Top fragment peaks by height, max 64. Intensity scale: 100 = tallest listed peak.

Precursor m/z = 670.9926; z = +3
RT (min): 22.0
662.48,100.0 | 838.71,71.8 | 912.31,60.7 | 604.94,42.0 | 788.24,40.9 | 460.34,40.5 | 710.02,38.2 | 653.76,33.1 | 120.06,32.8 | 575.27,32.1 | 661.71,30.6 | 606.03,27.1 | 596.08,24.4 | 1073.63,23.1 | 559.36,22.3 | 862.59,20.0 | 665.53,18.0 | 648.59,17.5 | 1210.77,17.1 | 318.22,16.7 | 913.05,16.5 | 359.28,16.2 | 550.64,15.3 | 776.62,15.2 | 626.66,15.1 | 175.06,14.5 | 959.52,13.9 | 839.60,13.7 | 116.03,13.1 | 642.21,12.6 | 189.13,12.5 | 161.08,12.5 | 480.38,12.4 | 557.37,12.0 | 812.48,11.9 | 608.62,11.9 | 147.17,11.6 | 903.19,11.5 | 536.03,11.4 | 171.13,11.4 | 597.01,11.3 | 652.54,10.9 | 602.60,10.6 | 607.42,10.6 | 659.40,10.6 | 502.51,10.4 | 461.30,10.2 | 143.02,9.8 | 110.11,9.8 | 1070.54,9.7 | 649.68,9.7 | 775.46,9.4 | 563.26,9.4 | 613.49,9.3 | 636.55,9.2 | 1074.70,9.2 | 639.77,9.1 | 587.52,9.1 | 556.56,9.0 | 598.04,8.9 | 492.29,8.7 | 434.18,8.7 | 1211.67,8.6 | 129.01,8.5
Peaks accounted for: 110.11 [H immonium] | 120.06 [F immonium] | 161.08 [a2] | 171.13 [b2-H2O] | 175.06 [y1] | 189.13 [b2] | 318.22 [b3-H2O] | 359.28 [y3] | 460.34 [y4] | 461.30 [y4 M+1] | 557.37 [y5-H2O] | 575.27 [y5] | 608.62 [y18(3+)] | 642.21 [y19(3+)] | 710.02 [y14(2+)] | 775.46 [y7] | 776.62 [b16(2+)] | 788.24 [y16(2+)] | 838.71 [y17(2+)] | 862.59 [y8] | 912.31 [y18(2+)] | 959.52 [y9] | 1073.63 [y11] | 1074.70 [y11 M+1] | 1210.77 [y12] | 1211.67 [y12 M+1]
First choice: STFTGVHAHGGPSTVDTPSR, confident
Mods: none | Elemental formula: C85H131N27O30 | Calculated mass: 2009.9555 Da | Precursor mass error: +0.2 ppm | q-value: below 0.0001 | Protein's organism: Toxoplasma gondii

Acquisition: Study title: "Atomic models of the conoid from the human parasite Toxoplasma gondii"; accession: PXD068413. The analysed material came from Toxoplasma gondii. Enzymatic digestion was performed using trypsin. The instrument in this experiment was Orbitrap Eclipse. MS2 resolution: low (0.5 m/z tolerance).